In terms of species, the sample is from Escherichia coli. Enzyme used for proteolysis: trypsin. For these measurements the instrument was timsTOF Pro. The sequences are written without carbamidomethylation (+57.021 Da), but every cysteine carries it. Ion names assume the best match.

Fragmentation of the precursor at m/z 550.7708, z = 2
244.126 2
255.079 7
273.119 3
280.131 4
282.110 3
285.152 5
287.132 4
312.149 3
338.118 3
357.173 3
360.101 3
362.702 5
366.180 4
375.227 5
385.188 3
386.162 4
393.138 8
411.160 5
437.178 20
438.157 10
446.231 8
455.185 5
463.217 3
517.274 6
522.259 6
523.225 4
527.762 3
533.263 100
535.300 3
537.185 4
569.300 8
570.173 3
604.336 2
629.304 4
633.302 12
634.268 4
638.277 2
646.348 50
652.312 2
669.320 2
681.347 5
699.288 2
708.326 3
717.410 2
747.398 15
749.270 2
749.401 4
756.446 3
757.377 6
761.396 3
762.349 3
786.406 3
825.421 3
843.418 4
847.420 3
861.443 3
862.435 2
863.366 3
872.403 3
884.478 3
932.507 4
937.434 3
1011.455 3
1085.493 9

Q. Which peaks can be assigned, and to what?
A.
446.23: y4
533.26: y5 +S
646.35: y6 +L
747.40: y7 +T
861.44: y8 +N
455.19: b4
287.13: y2-NH3
843.42: y8-H2O
437.18: b4-H2O
438.16: b4-NH3
638.28: b6-NH3
708.33: b7-H2O

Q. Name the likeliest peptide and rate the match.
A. [Gln->pyro-Glu]-QQNTLSAAER, 99%

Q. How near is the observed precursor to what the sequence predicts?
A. m/z (calc) = 550.7702; error = +1.1 ppm.

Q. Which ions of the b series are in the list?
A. b4.